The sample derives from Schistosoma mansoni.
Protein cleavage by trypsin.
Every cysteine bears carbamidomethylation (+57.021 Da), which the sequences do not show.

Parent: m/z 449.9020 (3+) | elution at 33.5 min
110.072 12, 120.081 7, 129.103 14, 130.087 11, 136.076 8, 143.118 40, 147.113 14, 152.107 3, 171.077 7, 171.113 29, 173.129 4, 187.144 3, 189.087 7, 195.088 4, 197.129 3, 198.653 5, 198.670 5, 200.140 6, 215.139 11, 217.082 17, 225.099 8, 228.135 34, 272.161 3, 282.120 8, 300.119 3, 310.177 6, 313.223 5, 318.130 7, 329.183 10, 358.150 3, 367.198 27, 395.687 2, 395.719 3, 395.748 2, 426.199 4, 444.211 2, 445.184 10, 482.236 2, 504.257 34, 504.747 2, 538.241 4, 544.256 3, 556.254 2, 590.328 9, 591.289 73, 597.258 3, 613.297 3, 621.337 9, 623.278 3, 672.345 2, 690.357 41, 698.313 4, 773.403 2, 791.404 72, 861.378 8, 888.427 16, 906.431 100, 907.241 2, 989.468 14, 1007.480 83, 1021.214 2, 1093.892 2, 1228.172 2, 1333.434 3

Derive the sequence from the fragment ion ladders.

The precursor's neutral mass is 1346.684 Da, given m/z 449.9020 and charge 3+.

For the y series, read from the C-terminus and start from water plus a proton (19.018):
y1 147.113: +128.095 = K
y2 310.177: +163.064 = Y
y3 367.198: +57.021 = G
y4 504.257: +137.059 = H
y5 591.289: +87.032 = S
y6 690.357: +99.068 = V
y7 791.404: +101.047 = T
y8 906.431: +115.027 = D
y9 1007.480: +101.049 = T
Mass difference, last y ion to MH+: 340.21 = a gap (residues unknown)

b series, N-terminal end first, starting from the mass of a proton (1.007):
b2 171.113: +170.106 = possibly A + V, or G + L/I
b3 228.135: +57.022 = G

The complement of y 1007.480 lies 113.08 from b 228.135: L/I

Putting the steps together: [170.106]GLTDTVSHGYK. This is not a full sequence. Leu and Ile weigh the same, so both are written L.

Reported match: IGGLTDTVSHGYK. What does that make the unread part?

Gap 170.106 -> IG (170.106)
The whole peptide comes to 1346.683 Da, against 1346.684 measured.

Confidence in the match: 99%
Ion assignments:
147.113: y1
310.177: y2
367.198: y3
504.257: y4
591.289: y5
690.357: y6
791.404: y7
906.431: y8
1007.480: y9
171.113: b2
228.135: b3
129.103: y1-H2O
130.087: y1-NH3
672.345: y6-H2O
888.427: y8-H2O
989.468: y9-H2O
143.118: a2
200.140: a3
187.144: internal LT-CO
189.087: internal TD-CO
195.088: internal HG
197.129: internal LT-H2O
215.139: internal LT
217.082: internal TD
225.099: internal SH
272.161: internal GLT
282.120: internal SHG
300.119: internal TDT-H2O
318.130: internal TDT
329.183: internal GGLT
358.150: internal HGY
445.184: internal SHGY
110.072: H immonium
136.076: Y immonium